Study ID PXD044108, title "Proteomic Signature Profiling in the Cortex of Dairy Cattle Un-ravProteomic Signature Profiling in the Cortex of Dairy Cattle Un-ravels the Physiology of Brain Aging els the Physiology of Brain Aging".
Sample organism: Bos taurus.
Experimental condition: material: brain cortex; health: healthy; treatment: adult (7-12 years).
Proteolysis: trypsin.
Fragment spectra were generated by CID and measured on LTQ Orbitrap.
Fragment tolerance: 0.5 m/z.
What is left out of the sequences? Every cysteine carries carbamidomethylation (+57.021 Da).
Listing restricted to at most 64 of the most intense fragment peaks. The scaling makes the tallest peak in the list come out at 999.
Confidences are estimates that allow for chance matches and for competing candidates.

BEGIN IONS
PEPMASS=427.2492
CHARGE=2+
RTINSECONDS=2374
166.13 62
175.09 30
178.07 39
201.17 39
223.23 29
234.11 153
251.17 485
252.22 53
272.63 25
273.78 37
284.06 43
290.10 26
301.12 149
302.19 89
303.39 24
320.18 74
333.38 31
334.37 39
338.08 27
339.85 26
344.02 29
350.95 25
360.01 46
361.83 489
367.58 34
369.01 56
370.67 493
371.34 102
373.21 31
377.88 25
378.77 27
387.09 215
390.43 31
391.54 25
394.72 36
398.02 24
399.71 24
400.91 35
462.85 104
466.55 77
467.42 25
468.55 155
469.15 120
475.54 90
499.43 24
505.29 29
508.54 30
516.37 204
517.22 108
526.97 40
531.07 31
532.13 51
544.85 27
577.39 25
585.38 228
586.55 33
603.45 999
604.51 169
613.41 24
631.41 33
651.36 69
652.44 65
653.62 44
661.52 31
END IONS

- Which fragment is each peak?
  175.09  y1
387.09  y3
516.37  y4
603.45  y5
370.67  y6^2
251.17  b2
585.38  y5-18
361.83  y6-18^2
320.18  b3-18
223.23  a2
234.11  b4^2 or b2-17
586.55  y5-18+i
604.51  y5+i

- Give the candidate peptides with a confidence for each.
  IHSEIVR
Estimated confidence: 99%